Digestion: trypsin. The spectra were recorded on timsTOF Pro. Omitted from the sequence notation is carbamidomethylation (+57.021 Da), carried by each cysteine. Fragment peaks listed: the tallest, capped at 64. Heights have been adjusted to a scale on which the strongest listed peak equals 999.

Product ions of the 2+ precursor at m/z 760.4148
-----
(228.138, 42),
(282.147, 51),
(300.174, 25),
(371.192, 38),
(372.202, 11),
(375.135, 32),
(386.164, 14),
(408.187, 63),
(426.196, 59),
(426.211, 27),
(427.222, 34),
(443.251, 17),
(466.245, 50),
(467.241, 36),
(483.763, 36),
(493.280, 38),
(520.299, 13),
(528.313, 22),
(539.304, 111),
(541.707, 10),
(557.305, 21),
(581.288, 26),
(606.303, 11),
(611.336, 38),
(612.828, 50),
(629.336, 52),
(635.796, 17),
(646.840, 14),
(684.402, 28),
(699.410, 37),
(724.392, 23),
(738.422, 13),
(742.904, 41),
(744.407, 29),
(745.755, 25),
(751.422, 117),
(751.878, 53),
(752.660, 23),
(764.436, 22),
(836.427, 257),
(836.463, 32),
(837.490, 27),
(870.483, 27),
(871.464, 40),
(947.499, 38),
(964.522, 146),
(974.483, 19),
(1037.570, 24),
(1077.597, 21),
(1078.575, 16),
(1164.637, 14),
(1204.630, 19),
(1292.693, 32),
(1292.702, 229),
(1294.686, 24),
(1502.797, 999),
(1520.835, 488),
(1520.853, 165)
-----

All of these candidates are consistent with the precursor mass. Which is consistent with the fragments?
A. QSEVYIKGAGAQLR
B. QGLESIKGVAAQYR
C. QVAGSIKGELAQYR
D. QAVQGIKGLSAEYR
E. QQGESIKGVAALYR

QVAGSIKGELAQYR, choice C.

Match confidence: 99%
Interpreted peaks: 228.138 is b2 | 282.147 is b3-17 | 371.192 is int(GELA) | 426.196 is b5-17 | 427.222 is b9-17^2+ | 466.245 is y3 | 483.763 is b10-17^2+ | 539.304 is y9^2+ | 611.336 is y11^2+ | 646.840 is y12^2+ | 684.402 is b7 | 724.392 is b8-17 | 751.422 is p-18^2+ | 836.427 is y7 | 870.483 is b9 | 947.499 is y8-17 | 964.522 is y8 | 1037.570 is b11-17 | 1077.597 is y9 | 1164.637 is y10 | 1204.630 is y11-17 | 1292.693 is y12